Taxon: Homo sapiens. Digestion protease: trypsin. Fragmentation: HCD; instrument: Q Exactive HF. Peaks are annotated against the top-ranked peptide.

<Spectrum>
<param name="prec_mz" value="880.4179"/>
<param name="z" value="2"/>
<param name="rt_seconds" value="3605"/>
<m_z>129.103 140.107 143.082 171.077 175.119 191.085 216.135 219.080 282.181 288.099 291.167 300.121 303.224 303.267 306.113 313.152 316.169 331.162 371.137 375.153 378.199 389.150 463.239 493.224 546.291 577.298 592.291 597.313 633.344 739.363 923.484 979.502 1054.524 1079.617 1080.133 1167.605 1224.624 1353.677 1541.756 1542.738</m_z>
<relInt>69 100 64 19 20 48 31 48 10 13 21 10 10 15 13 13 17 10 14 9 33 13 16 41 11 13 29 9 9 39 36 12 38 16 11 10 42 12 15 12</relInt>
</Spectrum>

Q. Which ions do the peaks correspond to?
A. 291.167 = y3 +KSG | 378.199 = y4 +S | 493.224 = y5 +D | 592.291 = y6 +V | 739.363 = y7 +F | 923.484 = y8 +K(prop) | 1054.524 = y9 +M | 1167.605 = y10 +L | 1224.624 = y11 +G | 1353.677 = y12 +E | 1541.756 = y14 +ST | 219.080 = b2 +SM | 306.113 = b3 +S | 288.099 = b3-H2O | 389.150 = b4-H2O | 191.085 = a2 | 216.135 = SK internal | 313.152 = DSK-H2O internal | 316.169 = MK(prop) internal | 331.162 = DSK internal | 375.153 = STEG internal | 463.239 = MK(prop)F internal | 546.291 = K(prop)FVD internal

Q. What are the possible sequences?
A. SMSTEGLMK(prop)FVDSKSG
Confidence: very likely

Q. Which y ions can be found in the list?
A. y3, y4, y5, y6, y7, y8, y9, y10, y11, y12 and y14.

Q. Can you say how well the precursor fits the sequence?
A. The m/z calculates to 880.4157, so the error is +2.5 ppm.